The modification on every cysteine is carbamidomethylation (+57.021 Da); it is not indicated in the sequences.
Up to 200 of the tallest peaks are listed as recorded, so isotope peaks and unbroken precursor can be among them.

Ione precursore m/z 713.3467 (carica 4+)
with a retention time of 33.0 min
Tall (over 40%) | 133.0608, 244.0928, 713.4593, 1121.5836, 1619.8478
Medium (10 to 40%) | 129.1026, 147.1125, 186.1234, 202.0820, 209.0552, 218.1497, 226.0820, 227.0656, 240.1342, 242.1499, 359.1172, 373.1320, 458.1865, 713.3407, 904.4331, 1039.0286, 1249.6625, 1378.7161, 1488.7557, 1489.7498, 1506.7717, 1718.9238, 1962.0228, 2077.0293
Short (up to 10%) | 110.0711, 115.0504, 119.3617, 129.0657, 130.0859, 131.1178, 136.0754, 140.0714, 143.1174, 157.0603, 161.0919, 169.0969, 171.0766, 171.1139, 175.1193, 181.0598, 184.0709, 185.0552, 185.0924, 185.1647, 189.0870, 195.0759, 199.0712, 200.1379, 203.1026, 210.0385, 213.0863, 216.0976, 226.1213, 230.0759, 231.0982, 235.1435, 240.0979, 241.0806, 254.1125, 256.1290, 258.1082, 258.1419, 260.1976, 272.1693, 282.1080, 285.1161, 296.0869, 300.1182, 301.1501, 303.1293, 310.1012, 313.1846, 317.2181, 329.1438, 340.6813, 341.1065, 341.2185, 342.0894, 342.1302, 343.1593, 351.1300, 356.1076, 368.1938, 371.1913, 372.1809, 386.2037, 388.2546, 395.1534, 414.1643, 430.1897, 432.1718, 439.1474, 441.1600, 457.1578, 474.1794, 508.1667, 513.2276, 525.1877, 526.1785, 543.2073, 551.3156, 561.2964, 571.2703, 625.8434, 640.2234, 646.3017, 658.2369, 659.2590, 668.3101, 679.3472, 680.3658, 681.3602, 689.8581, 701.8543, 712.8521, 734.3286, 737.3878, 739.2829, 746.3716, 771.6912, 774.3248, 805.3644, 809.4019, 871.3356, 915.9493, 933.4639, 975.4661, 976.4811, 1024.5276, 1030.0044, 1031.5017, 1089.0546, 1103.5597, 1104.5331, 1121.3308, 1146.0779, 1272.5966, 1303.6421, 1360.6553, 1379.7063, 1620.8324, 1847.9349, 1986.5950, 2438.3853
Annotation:
* 147.1125 = y1 +K
* 218.1497 = y2 +A
* 317.2181 = y3 +V
* 388.2546 = y4 +A
* 551.3156 = y5 +Y
* 680.3658 = y6 +E
* 340.6813 = y6++
* 809.4019 = y7 +E
* 1024.5276 = y9 +SK
* 1121.5836 = y10 +P
* 561.2964 = y10++
* 1249.6625 = y11 +K
* 1378.7161 = y12 +E
* 689.8581 = y12++
* 1506.7717 = y13 +Q
* 1619.8478 = y14 +I
* 1718.9238 = y15 +V
* 1962.0228 = y17 +NE
* 2077.0293 = y18 +D
* 1039.0286 = y18++
* 244.0928 = b2 +DQ
* 373.1320 = b3 +E
* 474.1794 = b4 +T
* 774.3248 = b7 +SNV
* 129.1026 = y1-H2O
* 130.0859 = y1-NH3
* 200.1379 = y2-H2O
* 1103.5597 = y10-H2O
* 681.3602 = y12-NH3++
* 1488.7557 = y13-H2O
* 1489.7498 = y13-NH3
* 1030.0044 = y18-H2O++
* 226.0820 = b2-H2O
* 227.0656 = b2-NH3
* 356.1076 = b3-NH3
* 457.1578 = b4-NH3
* 543.2073 = b5-H2O
* 658.2369 = b6-NH3
* 871.3356 = b8-H2O
* 216.0976 = a2
* 713.3407 = precursor++++
* 143.1174 = internal-AV-CO
* 161.0919 = internal-TS-CO
* 171.0766 = internal-TS-H2O
* 171.1139 = internal-AV
* 184.0709 = internal-SN-H2O
* 185.0924 = internal-PS
* 189.0870 = internal-TS
* 202.0820 = internal-SN
* 203.1026 = internal-ET-CO
* 213.0863 = internal-ET-H2O
* 230.0759 = internal-DN
* 231.0982 = internal-ET
* 240.0979 = internal-QE-H2O
* 240.1342 = internal-EK-H2O
* 242.1499 = internal-IQ
* 258.1082 = internal-QE
* 258.1419 = internal-EK
* 285.1161 = internal-TSN-H2O
* 301.1501 = internal-SNV
* 303.1293 = internal-TSN
* 313.1846 = internal-KPS
* 329.1438 = internal-NVD
* 341.1065 = internal-DNE-H2O
* 341.2185 = internal-VIQ
* 343.1593 = internal-NEV
* 359.1172 = internal-DNE
* 368.1938 = internal-QEK-H2O
* 371.1913 = internal-IQE
* 386.2037 = internal-QEK
* 432.1718 = internal-ETSN
* 458.1865 = internal-VDNE
* 571.2703 = internal-PSKEE
* 734.3286 = internal-PSKEEY
* 136.0754 = Imm-Y
Candidates:
1) DQETSNVDNEVIQEKPSKEEYAVAK, firm, 99%
Precursor error: +0.4 ppm
Share of listed intensity explained: 71%
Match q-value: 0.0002
Order not fixed by the main ion series: D1-Q2, S5-V7, N9-E10, S17-K18

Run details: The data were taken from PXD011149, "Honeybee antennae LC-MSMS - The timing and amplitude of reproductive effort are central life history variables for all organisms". Derived from Apis mellifera. Protein digestion was performed with trypsin. Acquisition instrument: Q Exactive.